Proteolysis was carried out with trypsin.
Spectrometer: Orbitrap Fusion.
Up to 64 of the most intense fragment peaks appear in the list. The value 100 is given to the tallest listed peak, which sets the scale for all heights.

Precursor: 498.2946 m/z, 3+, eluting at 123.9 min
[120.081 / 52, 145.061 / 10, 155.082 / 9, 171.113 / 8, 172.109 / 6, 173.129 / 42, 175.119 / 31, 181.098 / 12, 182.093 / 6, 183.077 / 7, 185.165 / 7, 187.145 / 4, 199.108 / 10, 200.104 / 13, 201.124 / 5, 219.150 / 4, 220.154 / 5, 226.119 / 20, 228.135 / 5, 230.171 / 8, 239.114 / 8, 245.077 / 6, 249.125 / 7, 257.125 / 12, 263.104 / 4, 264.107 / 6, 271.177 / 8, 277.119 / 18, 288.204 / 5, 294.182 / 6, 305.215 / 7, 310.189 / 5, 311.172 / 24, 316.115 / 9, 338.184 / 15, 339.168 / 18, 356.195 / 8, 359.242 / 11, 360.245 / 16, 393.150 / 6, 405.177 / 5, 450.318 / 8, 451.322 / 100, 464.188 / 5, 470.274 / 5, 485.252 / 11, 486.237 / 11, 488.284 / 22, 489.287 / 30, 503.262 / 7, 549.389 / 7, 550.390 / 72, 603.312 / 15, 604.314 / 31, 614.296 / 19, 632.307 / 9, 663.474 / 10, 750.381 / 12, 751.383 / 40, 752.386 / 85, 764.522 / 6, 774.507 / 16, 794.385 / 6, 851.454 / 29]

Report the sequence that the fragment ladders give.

At charge 3+, a precursor m/z of 498.2946 gives a neutral mass of 1491.862 Da.

y series, reading in from the C-terminus, initial value water plus a proton (19.018):
y1 451.322: +432.304 = K(+304.21)
y2 550.390: +99.068 = V
y3 663.474: +113.084 = L/I
y4 764.522: +101.048 = T
Beyond the last y ion, up to the whole peptide (MH+): 728.35 = a gap, left open

b ladder as read from the N-terminus, with a proton (1.007) as the base:
b2 200.104: +199.097 = a gap that fits A + Q (order open)
b3 257.125: +57.021 = G
b4 356.195: +99.070 = V
b5 503.262: +147.067 = F
b6 632.307: +129.045 = E

Given the precursor mass, the b ion at 632.307 and the y ion at 764.522 break bonds that are 97.05 apart: P

Combined: [199.097]GVFEPTLVK(+304.21). These steps give only the mass of each gap. Any L could be I.

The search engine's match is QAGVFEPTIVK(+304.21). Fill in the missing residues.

199.097 Da is QA, whose residues add up to 199.096.
The whole peptide comes to 1491.862 Da, against 1491.862 measured.

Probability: 0.99
Assigned peaks: F immonium (120.081), a2 (172.109), b2-H2O (182.093), b2-NH3 (183.077), b2 (200.104), int(AGV) (228.135), b3-H2O (239.114), b3 (257.125), cleaved tag (305.215), b4-H2O (338.184), b4-NH3 (339.168), b4 (356.195), y1 (451.322), b5-H2O (485.252), b5-NH3 (486.237), b5 (503.262), y2 (550.390), a6 (604.314), b6-H2O (614.296), b6 (632.307), y3 (663.474), y4 (764.522)